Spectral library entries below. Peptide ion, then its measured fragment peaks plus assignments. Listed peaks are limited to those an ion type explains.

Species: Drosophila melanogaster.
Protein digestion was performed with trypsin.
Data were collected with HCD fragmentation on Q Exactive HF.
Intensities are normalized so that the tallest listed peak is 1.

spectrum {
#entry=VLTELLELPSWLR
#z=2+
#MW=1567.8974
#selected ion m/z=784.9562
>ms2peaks
658.366: 1.000 "y5"
900.492: 0.825 "y7"
1013.575: 0.761 "y8"
771.450: 0.602 "y6"
185.164: 0.441 "a2"
1126.662: 0.395 "y9"
213.159: 0.380 "b2"
344.181: 0.365 "internal LTE"
231.097: 0.340 "internal TE"
175.119: 0.265 "y1"
1356.753: 0.237 "y11"
457.264: 0.202 "internal LTEL"
425.238: 0.194 "b4-H2O"
326.171: 0.194 "internal LTE-H2O"
1255.708: 0.172 "y10"
243.133: 0.165 "internal EL"
203.102: 0.144 "internal TE-CO"
296.196: 0.140 "b3-H2O"
215.139: 0.139 "internal LT"
443.250: 0.133 "b4"
314.207: 0.126 "b3"
641.340: 0.121 "y5-NH3"
356.218: 0.119 "internal ELL"
538.325: 0.105 "b5-H2O"
556.328: 0.089 "b5"
102.055: 0.087 "imm E"
197.128: 0.084 "internal LT-H2O"
213.086: 0.073 "internal TE-H2O"
159.091: 0.068 "imm W"
288.202: 0.065 "y2"
199.180: 0.065 "internal LL-CO"
185.092: 0.061 "internal PS"
227.175: 0.058 "internal LL"
371.172: 0.057 "internal PSW"
485.257: 0.054 "internal ELLE"
528.336: 0.054 "a5"
}
Probability: 0.99

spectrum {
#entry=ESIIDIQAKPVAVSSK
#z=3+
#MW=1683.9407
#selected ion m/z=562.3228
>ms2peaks
129.102: 1.000 "y1-H2O"
687.405: 0.670 "y7"
147.113: 0.363 "y1"
621.856: 0.306 "y12 2+"
101.071: 0.277 "imm Q"
886.537: 0.274 "y9"
321.177: 0.270 "y3"
678.399: 0.234 "y13 2+"
130.086: 0.217 "y1-NH3"
102.055: 0.201 "a1"
357.178: 0.201 "internal DIQ"
234.145: 0.180 "y2"
564.346: 0.176 "y11 2+"
199.072: 0.175 "b2-H2O"
498.795: 0.156 "y10-H2O 2+"
189.087: 0.152 "a2"
815.502: 0.151 "y8"
491.284: 0.126 "y5"
268.166: 0.125 "internal PVA"
217.082: 0.118 "b2"
428.214: 0.112 "internal DIQA"
342.205: 0.111 "internal IID"
420.244: 0.107 "y4"
312.155: 0.090 "b3-H2O"
507.801: 0.074 "y10 2+"
367.235: 0.072 "internal PVAV"
}
Probability: 0.99